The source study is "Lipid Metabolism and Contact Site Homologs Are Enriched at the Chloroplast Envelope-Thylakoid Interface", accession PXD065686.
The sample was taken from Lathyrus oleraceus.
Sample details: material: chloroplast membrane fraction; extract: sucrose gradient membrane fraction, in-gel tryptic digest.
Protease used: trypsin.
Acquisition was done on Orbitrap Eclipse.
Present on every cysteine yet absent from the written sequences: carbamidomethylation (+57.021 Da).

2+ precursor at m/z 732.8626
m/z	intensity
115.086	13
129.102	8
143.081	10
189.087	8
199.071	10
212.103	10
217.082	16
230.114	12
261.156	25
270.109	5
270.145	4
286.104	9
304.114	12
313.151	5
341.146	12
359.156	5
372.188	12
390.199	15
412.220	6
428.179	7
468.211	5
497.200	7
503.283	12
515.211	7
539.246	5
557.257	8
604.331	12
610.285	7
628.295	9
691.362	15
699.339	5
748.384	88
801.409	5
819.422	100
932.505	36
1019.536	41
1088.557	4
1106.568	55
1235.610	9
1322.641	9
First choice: AASESSLAGSTLENK - almost certain, 99%
Mods: none | Formula: C59H101N17O26 | Calculated mass: 1463.7104 Da | Precursor error: +0.2 ppm | Matched intensity: 91% | Bond coverage: 12 of 14 | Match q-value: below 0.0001 | Protein's organism: Pisum sativum | Neutral mass: 1463.711 Da
Annotated peaks: 261.156 y2 | 390.199 y3 | 503.283 y4 | 604.331 y5 | 691.362 y6 | 748.384 y7 | 819.422 y8 | 932.505 y9 | 1019.536 y10 | 1106.568 y11 | 1235.610 y12 | 1322.641 y13 | 143.081 b2 | 230.114 b3 | 359.156 b4 | 129.102 y1-H2O | 372.188 y3-H2O | 801.409 y8-H2O | 1088.557 y11-H2O | 212.103 b3-H2O | 341.146 b4-H2O | 428.179 b5-H2O | 515.211 b6-H2O | 628.295 b7-H2O | 115.086 a2 | 189.087 ST internal | 199.071 SE-H2O internal | 217.082 SE internal | 286.104 SES-H2O internal | 304.114 SES internal